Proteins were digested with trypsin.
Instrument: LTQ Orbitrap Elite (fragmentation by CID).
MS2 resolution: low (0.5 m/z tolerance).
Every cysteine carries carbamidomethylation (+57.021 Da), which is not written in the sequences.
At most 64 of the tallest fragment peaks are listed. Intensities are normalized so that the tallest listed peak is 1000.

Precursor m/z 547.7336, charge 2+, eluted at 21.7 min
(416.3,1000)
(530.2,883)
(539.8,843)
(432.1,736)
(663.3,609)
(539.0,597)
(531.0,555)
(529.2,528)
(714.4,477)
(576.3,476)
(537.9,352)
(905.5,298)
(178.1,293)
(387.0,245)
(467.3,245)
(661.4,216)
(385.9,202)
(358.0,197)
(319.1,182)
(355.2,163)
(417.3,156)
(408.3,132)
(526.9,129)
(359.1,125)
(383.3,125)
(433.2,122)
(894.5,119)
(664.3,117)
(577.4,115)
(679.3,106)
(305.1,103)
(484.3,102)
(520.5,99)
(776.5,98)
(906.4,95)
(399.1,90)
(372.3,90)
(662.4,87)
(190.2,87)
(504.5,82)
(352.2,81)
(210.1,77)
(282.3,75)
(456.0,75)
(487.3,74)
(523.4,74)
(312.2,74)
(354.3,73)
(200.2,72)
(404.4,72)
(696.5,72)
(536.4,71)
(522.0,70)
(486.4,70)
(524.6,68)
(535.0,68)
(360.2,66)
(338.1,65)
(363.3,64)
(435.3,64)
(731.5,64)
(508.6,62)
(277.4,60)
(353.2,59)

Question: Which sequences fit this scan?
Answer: (+42.01)-M(+15.99)ELSCPGSR
Certainty: 0.99

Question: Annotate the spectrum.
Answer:
- 416.3: y4+
- 576.3: y5+
- 663.3: y6+
- 776.5: y7+
- 905.5: y8+
- 190.2: b1+
- 432.1: b3+
- 679.3: b5+
- 319.1: b2+ or y3+
- 539.0: precursor-H2O++
- 417.3: y4+ M+1
- 433.2: b3+ M+1
- 577.4: y5+ M+1
- 664.3: y6+ M+1
- 906.4: y8+ M+1